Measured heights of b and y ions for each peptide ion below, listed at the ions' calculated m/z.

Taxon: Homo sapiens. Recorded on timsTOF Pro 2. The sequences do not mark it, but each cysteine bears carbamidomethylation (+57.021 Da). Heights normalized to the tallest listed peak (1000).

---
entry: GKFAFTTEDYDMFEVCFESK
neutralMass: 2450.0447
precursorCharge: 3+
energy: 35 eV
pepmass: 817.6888
ms2:
  - mz: 335.6469
    rel: 154
    ann: "y5++"
  - mz: 363.1874
    rel: 149
    ann: "y3"
  - mz: 385.1811
    rel: 480
    ann: "y6++"
  - mz: 404.2292
    rel: 223
    ann: "b4"
  - mz: 510.2558
    rel: 646
    ann: "y4"
  - mz: 523.2366
    rel: 154
    ann: "y8++"
  - mz: 551.2977
    rel: 566
    ann: "b5"
  - mz: 588.7568
    rel: 137
    ann: "y9++"
  - mz: 638.2800
    rel: 292
    ann: "b11++"
  - mz: 646.2703
    rel: 223
    ann: "y10++"
  - mz: 652.3453
    rel: 211
    ann: "b6"
  - mz: 670.2865
    rel: 617
    ann: "y5"
  - mz: 703.8003
    rel: 206
    ann: "b12++"
  - mz: 769.3549
    rel: 406
    ann: "y6"
  - mz: 777.3345
    rel: 194
    ann: "b13++"
  - mz: 898.3975
    rel: 1000
    ann: "y7"
  - mz: 997.4625
    rel: 63
    ann: "b9"
  - mz: 1024.4186
    rel: 160
    ann: "y16++"
  - mz: 1045.4659
    rel: 474
    ann: "y8"
  - mz: 1176.5063
    rel: 69
    ann: "y9"
  - mz: 1275.5529
    rel: 269
    ann: "b11"
  - mz: 1291.5333
    rel: 131
    ann: "y10"
  - mz: 1406.5933
    rel: 149
    ann: "b12"

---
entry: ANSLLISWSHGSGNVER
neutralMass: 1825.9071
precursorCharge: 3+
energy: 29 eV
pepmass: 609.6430
ms2:
  - mz: 273.1194
    rel: 217
    ann: "b3"
  - mz: 304.1616
    rel: 300
    ann: "y2"
  - mz: 386.2034
    rel: 417
    ann: "b4"
  - mz: 428.2070
    rel: 183
    ann: "y8++"
  - mz: 471.7230
    rel: 325
    ann: "y9++"
  - mz: 499.2875
    rel: 100
    ann: "b5"
  - mz: 564.7627
    rel: 283
    ann: "y10++"
  - mz: 574.2944
    rel: 508
    ann: "y5"
  - mz: 608.2787
    rel: 1000
    ann: "y11++"
  - mz: 612.3715
    rel: 83
    ann: "b6"
  - mz: 655.8280
    rel: 358
    ann: "b13++"
  - mz: 661.3264
    rel: 83
    ann: "y6"
  - mz: 664.8207
    rel: 258
    ann: "y12++"
  - mz: 718.3478
    rel: 325
    ann: "y7"
  - mz: 721.3628
    rel: 850
    ann: "y13++"
  - mz: 777.9048
    rel: 233
    ann: "y14++"
  - mz: 821.4208
    rel: 542
    ann: "y15++"
  - mz: 855.4067
    rel: 208
    ann: "y8"
  - mz: 942.4388
    rel: 483
    ann: "y9"
  - mz: 1128.5181
    rel: 200
    ann: "y10"
  - mz: 1215.5502
    rel: 175
    ann: "y11"
  - mz: 1328.6342
    rel: 375
    ann: "y12"

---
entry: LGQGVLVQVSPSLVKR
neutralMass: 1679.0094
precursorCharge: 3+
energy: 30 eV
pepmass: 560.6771
ms2:
  - mz: 350.2292
    rel: 1000
    ann: "y6++"
  - mz: 393.7452
    rel: 316
    ann: "y7++"
  - mz: 402.2823
    rel: 74
    ann: "y3"
  - mz: 507.3087
    rel: 228
    ann: "y9++"
  - mz: 515.3664
    rel: 177
    ann: "y4"
  - mz: 556.8430
    rel: 302
    ann: "y10++"
  - mz: 568.3453
    rel: 198
    ann: "b6"
  - mz: 602.3984
    rel: 360
    ann: "y5"
  - mz: 613.3850
    rel: 272
    ann: "y11++"
  - mz: 667.4138
    rel: 81
    ann: "b7"
  - mz: 699.4512
    rel: 184
    ann: "y6"
  - mz: 786.4832
    rel: 485
    ann: "y7"
  - mz: 795.4723
    rel: 478
    ann: "b8"
  - mz: 885.5516
    rel: 360
    ann: "y8"
  - mz: 1013.6102
    rel: 441
    ann: "y9"
  - mz: 1112.6786
    rel: 81
    ann: "y10"
  - mz: 1225.7627
    rel: 88
    ann: "y11"

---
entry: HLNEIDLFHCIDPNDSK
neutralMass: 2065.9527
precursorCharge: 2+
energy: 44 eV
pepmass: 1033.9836
ms2:
  - mz: 560.2675
    rel: 1000
    ann: "y5"
  - mz: 607.3198
    rel: 167
    ann: "b5"
  - mz: 1085.4680
    rel: 917
    ann: "y9"
  - mz: 1119.5582
    rel: 617
    ann: "b9"
  - mz: 1345.6205
    rel: 417
    ann: "y11"
  - mz: 1507.6998
    rel: 367
    ann: "b12"

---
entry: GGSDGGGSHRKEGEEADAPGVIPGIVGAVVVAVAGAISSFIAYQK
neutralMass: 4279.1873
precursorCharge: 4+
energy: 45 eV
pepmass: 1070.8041
ms2:
  - mz: 438.2347
    rel: 646
    ann: "y3"
  - mz: 509.2718
    rel: 662
    ann: "y4"
  - mz: 622.3559
    rel: 446
    ann: "y5"
  - mz: 656.2872
    rel: 615
    ann: "b14++"
  - mz: 812.4589
    rel: 800
    ann: "y16++"
  - mz: 856.4564
    rel: 169
    ann: "y7"
  - mz: 943.4883
    rel: 539
    ann: "y8"
  - mz: 1032.4725
    rel: 154
    ann: "b22++"
  - mz: 1060.6094
    rel: 877
    ann: "y22++"
  - mz: 1127.6095
    rel: 631
    ann: "y10"
  - mz: 1166.0516
    rel: 646
    ann: "b25++"
  - mz: 1184.6310
    rel: 154
    ann: "y11"
  - mz: 1215.2119
    rel: 738
    ann: "y25++"
  - mz: 1255.6681
    rel: 461
    ann: "y12"
  - mz: 1279.6151
    rel: 200
    ann: "b28++"
  - mz: 1329.1493
    rel: 615
    ann: "b29++"
  - mz: 1378.6836
    rel: 354
    ann: "b30++"
  - mz: 1463.7363
    rel: 1000
    ann: "b32++"
  - mz: 1612.8184
    rel: 569
    ann: "b36++"

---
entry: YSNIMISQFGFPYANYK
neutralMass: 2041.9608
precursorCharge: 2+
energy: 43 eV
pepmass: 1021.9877
ms2:
  - mz: 365.1456
    rel: 343
    ann: "b3"
  - mz: 424.2191
    rel: 314
    ann: "y3"
  - mz: 495.2562
    rel: 457
    ann: "y4"
  - mz: 609.2701
    rel: 343
    ann: "b5"
  - mz: 722.3542
    rel: 529
    ann: "b6"
  - mz: 755.3723
    rel: 1000
    ann: "y6"
  - mz: 809.3862
    rel: 443
    ann: "b7"
  - mz: 902.4407
    rel: 743
    ann: "y7"
  - mz: 959.4622
    rel: 571
    ann: "y8"
  - mz: 1084.5132
    rel: 157
    ann: "b9"
  - mz: 1106.5305
    rel: 714
    ann: "y9"
  - mz: 1234.5891
    rel: 157
    ann: "y10"
  - mz: 1321.6212
    rel: 357
    ann: "y11"
  - mz: 1434.7052
    rel: 143
    ann: "y12"
  - mz: 1565.7457
    rel: 571
    ann: "y13"
  - mz: 1678.8298
    rel: 143
    ann: "y14"

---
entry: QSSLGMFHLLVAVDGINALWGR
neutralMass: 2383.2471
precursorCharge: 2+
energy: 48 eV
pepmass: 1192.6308
ms2:
  - mz: 886.4894
    rel: 244
    ann: "y8"
  - mz: 888.4033
    rel: 733
    ann: "b8"
  - mz: 1001.5163
    rel: 1000
    ann: "y9"
  - mz: 1100.5847
    rel: 711
    ann: "y10"
  - mz: 1171.6218
    rel: 533
    ann: "y11"
  - mz: 1270.6903
    rel: 533
    ann: "y12"
  - mz: 1284.6769
    rel: 222
    ann: "b12"
  - mz: 1383.7454
    rel: 444
    ann: "b13"